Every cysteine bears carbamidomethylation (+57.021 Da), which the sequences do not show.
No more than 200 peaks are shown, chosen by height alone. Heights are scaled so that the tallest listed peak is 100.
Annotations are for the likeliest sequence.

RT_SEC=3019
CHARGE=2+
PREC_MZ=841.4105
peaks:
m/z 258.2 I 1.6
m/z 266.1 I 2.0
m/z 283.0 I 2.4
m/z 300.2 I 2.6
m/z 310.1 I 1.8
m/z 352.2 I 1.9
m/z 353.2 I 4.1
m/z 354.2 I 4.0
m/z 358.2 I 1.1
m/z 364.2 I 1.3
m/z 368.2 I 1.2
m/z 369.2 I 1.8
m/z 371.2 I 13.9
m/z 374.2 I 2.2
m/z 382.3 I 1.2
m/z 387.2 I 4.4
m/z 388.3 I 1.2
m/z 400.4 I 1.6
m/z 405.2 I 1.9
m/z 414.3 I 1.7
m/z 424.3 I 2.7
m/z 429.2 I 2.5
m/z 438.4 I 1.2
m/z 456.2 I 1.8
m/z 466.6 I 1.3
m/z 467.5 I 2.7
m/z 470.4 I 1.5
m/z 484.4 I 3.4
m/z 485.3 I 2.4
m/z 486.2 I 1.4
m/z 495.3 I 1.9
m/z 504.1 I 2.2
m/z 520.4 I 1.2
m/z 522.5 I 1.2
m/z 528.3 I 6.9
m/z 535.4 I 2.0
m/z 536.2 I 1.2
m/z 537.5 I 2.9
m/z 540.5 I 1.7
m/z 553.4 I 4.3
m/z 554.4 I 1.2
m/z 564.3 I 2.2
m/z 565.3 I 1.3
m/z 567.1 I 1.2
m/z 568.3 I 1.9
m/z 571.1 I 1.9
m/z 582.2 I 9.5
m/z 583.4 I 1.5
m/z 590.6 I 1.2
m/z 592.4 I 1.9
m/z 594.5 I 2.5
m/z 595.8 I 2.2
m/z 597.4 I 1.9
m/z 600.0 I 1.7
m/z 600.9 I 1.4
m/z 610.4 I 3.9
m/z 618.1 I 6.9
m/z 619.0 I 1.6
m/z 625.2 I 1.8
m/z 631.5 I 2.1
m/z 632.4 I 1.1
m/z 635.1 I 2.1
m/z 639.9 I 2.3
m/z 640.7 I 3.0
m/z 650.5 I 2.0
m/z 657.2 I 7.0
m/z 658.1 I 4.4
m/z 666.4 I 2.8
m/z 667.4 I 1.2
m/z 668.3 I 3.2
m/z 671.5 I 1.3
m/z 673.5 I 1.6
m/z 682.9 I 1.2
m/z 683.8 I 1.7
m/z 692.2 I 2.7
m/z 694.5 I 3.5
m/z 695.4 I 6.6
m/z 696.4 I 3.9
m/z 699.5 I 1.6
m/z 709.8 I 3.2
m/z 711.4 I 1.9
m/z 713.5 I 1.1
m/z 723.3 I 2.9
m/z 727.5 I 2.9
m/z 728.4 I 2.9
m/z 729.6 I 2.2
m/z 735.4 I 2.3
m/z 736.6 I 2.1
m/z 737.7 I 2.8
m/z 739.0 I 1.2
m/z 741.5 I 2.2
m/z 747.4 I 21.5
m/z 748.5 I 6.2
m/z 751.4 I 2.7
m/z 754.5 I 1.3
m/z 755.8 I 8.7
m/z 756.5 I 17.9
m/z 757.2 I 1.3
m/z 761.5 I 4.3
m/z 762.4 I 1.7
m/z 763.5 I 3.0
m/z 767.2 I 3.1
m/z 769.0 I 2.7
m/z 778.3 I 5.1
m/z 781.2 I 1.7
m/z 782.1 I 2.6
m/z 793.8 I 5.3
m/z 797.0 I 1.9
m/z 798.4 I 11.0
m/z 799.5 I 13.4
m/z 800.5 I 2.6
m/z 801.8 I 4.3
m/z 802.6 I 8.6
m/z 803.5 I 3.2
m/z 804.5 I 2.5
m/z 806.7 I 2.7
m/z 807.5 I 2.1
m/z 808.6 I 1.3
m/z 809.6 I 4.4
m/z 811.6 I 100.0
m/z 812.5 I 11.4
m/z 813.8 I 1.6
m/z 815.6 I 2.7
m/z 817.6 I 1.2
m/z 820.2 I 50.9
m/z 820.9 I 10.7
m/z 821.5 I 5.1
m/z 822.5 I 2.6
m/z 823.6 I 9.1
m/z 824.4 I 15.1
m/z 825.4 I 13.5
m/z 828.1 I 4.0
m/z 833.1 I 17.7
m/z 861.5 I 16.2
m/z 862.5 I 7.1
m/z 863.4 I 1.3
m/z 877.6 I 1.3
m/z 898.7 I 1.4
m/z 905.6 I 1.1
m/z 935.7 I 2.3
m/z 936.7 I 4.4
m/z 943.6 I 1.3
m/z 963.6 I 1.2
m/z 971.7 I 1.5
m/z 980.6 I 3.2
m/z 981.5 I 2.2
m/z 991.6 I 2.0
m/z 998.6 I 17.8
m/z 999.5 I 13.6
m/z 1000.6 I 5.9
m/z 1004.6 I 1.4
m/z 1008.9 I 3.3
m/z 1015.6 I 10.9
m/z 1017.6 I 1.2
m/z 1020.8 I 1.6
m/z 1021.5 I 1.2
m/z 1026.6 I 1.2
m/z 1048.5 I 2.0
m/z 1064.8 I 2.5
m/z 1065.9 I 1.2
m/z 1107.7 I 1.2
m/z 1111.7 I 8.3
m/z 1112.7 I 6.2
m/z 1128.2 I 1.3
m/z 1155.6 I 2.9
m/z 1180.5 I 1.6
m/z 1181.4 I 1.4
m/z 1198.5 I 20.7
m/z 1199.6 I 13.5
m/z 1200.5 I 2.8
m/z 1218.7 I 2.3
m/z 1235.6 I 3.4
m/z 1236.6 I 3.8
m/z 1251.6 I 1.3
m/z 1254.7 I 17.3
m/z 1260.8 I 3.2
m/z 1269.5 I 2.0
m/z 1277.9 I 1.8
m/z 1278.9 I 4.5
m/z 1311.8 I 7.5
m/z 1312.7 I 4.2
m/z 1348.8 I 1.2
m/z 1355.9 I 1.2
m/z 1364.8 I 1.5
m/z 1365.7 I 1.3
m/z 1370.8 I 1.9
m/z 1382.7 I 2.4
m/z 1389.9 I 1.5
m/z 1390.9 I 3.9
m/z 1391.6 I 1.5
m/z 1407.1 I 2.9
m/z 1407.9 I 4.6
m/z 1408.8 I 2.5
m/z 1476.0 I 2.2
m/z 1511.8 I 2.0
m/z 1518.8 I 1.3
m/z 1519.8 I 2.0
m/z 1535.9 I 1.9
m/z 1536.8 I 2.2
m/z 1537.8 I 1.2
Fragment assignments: {"747.4": "y6", "861.5": "y7", "998.6": "y8", "1111.7": "y9", "1198.5": "y10", "1311.8": "y11", "1382.7": "y12", "755.8": "y13++", "300.2": "b2", "371.2": "b3", "484.4": "b4", "821.5": "b7", "935.7": "b8", "387.2": "y3-H2O", "980.6": "y8-H2O", "353.2": "b3-H2O", "553.4": "b5-H2O", "666.4": "b6-H2O", "388.3": "y3-H2O isotope", "748.5": "y6 isotope", "822.5": "b7 isotope", "862.5": "y7 isotope", "999.5": "y8 isotope", "1112.7": "y9 isotope", "1199.6": "y10 isotope", "1312.7": "y11 isotope"}
Proposed peptide: (+43.01)-QQALSLHNENVEEK (prob. 0.80)
Measured neutral mass: 1680.806 Da

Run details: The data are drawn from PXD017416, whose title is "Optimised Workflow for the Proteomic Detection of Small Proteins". The sample originates from Bacillus subtilis subsp. subtilis str. 168. Sample conditions: strain: 168 trp+; material: cells; extract: Lys-C digest; method: LTQ Orbitrap Elite, CID. Fragment ions were generated by CID. Low-resolution MS/MS; allow 0.5 m/z on fragment masses.